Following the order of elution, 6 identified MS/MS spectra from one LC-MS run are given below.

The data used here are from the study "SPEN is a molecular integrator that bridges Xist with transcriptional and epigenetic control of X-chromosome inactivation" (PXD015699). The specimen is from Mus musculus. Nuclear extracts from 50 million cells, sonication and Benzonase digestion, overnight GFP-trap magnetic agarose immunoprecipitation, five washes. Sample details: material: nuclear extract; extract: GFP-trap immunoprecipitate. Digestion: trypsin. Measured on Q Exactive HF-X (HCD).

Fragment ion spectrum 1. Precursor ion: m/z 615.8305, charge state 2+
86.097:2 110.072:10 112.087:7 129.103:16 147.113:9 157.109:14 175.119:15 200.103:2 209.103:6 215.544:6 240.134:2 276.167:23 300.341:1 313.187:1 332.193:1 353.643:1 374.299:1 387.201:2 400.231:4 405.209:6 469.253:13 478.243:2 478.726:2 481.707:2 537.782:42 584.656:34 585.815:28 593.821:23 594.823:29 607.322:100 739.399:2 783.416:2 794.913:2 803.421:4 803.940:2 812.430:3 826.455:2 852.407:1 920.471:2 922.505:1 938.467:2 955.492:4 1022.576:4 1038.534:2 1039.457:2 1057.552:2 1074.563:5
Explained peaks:
175.119	y1
276.167	y2
405.209	y3
1074.563	y9
537.782	y9^2+
826.455	b7
955.492	b8
157.109	y1-18
387.201	y3-18
938.467	b8-17
469.253	b8-18^2+
1038.534	b9-18
607.322	parent-17^2+
86.097	imm(L/I)
112.087	imm(R-17)
Leading candidate: RLAAEREETR
Confidence: very likely
Modified residues: none
Chemical formula: C49H87N19O18

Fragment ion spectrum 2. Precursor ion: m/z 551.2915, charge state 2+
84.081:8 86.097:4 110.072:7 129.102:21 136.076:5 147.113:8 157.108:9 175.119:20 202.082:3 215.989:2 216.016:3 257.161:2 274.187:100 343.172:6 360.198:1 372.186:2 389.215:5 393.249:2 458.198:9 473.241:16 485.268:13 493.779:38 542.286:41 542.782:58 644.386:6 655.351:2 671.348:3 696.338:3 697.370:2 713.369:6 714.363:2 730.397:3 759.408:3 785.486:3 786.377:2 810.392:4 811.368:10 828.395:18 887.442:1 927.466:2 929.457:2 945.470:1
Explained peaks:
175.119	y1
274.187	y2
389.215	y3
644.386	y5
759.408	y6
493.779	y8^2+
343.172	b3
458.198	b4
713.369	b6
828.395	b7
927.466	b8
157.108	y1-18
257.161	y2-17
372.186	y3-17
485.268	y8-17^2+
696.338	b6-17
810.392	b7-18
811.368	b7-17
542.286	parent-18^2+
542.782	parent-17^2+
Leading candidate: DARDVRDVR
Confidence: near certain
Modified residues: none
Chemical formula: C43H76N18O16
Source protein: Zinc finger CCCH domain-containing protein 13 (Zc3h13, E9Q784)

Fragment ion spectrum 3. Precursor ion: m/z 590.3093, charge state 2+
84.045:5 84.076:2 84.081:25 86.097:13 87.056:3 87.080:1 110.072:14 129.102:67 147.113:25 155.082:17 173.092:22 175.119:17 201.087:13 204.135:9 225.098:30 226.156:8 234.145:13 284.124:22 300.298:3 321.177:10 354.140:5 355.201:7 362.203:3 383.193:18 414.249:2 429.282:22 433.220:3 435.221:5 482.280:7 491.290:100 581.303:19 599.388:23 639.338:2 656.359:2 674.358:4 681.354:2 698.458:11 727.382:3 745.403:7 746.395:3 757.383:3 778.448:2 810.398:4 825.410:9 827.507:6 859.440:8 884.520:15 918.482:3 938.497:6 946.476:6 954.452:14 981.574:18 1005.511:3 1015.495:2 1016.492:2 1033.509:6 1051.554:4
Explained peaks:
147.113	y1
234.145	y2
321.177	y3
435.221	y4
433.220	b3
674.358	b5
745.403	b6
859.440	b7
946.476	b8
1033.509	b9
129.102	y1-18
656.359	b5-18
1015.495	b9-18
918.482	a8
1005.511	a9
581.303	parent-18^2+
84.045	imm(E-18)
84.081	imm(K-17)
86.097	imm(L/I)
87.056	imm(N)
1016.492	b9-18 M+1
Leading candidate: EFRQLANSSK
Confidence: near certain
Modified residues: none
Chemical formula: C50H82N16O17
Source protein: Lysine-specific demethylase 4C (Kdm4c, Q8VCD7)
Position in protein: 98-107

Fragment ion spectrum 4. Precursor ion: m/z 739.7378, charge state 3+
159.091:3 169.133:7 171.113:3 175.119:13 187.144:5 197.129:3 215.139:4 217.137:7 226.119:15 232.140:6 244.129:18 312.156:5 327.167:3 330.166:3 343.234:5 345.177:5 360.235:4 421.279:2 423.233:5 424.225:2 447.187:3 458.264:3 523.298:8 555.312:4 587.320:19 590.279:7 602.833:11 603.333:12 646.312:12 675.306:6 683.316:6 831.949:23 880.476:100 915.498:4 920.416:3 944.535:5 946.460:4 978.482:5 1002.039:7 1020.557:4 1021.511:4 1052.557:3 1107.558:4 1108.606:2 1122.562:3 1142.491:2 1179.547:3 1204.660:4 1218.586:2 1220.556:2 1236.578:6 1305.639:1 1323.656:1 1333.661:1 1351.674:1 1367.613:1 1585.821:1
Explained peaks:
175.119	y1
423.233	y7^2+
831.949	y14^2+
880.476	y15^2+
1002.039	y17^2+
1052.557	y18^2+
215.139	b2
330.166	b3
458.264	b4
555.312	b5
197.129	b2-18
312.156	b3-18
187.144	a2
244.129	internal DK
327.167	internal TDK-18
345.177	internal TDK
421.279	internal PPLL
Leading candidate: LTDKPPLLIHEDNSARIER
Confidence: very likely
Modified residues: none
Chemical formula: C96H161N29O31
Source protein: Protein Shroom2 (Shroom2, A2ALU4)
Position in protein: 1051-1069

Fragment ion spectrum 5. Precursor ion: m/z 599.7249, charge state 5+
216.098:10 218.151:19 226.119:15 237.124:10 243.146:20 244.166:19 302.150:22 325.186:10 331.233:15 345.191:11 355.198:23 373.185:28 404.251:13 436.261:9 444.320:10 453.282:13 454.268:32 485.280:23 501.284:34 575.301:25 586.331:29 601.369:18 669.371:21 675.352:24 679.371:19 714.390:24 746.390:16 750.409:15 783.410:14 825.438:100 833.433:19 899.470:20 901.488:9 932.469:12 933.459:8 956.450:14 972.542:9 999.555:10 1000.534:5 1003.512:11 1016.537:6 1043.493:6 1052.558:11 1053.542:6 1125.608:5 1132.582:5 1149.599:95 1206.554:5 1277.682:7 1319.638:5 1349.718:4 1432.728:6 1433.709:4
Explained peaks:
218.151	y2
331.233	y3
444.320	y4
1052.558	y9
1149.599	y10
575.301	y10^2+
1277.682	y11
825.438	y15^2+
746.390	b8
750.409	b15^2+
1000.534	b20^2+
1132.582	y10-17
1053.542	b11-17
216.098	internal GAS
302.150	internal FPG
325.186	internal PLN
373.185	internal PGFA
453.282	internal PLNK
501.284	internal PGFAK
Leading candidate: AGASSMKLPLNKFPGFAKPGMEQYLLAK
Confidence: very likely
Modified residues: none
Chemical formula: C138H220N34O36S2
Source protein: Sorting nexin-9 (Snx9, Q91VH2)
Position in protein: 196-223

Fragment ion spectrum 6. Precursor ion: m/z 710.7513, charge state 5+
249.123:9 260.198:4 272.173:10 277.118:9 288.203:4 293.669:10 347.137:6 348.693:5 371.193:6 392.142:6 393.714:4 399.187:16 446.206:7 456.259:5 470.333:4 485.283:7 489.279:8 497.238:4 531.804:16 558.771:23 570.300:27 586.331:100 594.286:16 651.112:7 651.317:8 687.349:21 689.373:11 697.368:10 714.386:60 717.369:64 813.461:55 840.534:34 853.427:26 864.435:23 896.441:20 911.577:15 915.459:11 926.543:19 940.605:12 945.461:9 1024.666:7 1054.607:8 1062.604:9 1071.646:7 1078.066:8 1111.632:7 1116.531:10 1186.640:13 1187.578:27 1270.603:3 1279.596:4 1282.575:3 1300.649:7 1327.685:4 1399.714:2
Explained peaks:
260.198	y2
470.333	y4
940.605	y8
1071.646	y9
1078.066	y18^2+
456.259	b5
570.300	b7
717.369	b8
864.435	b9
497.238	b10^2+
1054.607	y9-17
1270.603	y22-17^2+
689.373	a8
446.206	internal MNLS
Leading candidate: KGQAAGGFFEDASEYDKSLSFQDMNLSRPLLK
Confidence: very likely
Modified residues: none
Chemical formula: C157H241N41O51S
Source protein: Probable ATP-dependent RNA helicase DDX27 (Ddx27, Q921N6)
Position in protein: 166-197